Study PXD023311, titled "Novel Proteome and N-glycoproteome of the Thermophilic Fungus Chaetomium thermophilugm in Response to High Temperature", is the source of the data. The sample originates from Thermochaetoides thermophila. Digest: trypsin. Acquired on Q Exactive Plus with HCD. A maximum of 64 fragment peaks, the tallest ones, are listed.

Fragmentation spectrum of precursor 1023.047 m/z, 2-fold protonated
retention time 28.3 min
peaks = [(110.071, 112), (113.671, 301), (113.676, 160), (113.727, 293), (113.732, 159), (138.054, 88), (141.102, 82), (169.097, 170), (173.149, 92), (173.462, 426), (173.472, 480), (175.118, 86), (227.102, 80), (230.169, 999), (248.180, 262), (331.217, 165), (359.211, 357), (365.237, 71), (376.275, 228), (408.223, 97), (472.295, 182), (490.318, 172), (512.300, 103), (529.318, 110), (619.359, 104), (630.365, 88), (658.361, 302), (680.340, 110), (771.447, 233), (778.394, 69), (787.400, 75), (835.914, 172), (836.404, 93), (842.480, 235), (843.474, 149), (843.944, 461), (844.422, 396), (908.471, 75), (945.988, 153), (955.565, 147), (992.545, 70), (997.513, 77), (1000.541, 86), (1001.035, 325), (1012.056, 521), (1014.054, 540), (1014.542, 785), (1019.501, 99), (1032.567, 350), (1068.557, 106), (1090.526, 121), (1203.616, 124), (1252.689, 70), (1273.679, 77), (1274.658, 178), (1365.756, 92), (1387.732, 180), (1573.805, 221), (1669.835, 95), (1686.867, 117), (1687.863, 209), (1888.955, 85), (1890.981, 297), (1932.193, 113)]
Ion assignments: 230.169 tag ion, 331.217 a1, 359.211 b1, 376.275 y1, 472.295 b2, 490.318 y2, 529.318 b3, 630.365 a4, 658.361 b4, 771.447 b5, 778.394 y12-18(2+), 787.400 y12(2+), 842.480 b6, 843.944 y13(2+), 955.565 b7, 1014.054 p-18(2+), 1014.542 p-17(2+), 1019.501 y6, 1090.526 y7, 1203.616 y8, 1274.658 y9, 1387.732 y10, 1573.805 y12, 1669.835 b13, 1686.867 y13, 1687.863 y13 iso1
Rank 1: (tmt)-ELGELALANYTENK(tmt) + a sodium ion in place of a proton (+21.982 Da) (site open)
Confidence: probable, 90%
Competing matches: nothing close
Organism: Chaetomium thermophilum; Measured neutral mass: 2044.079 Da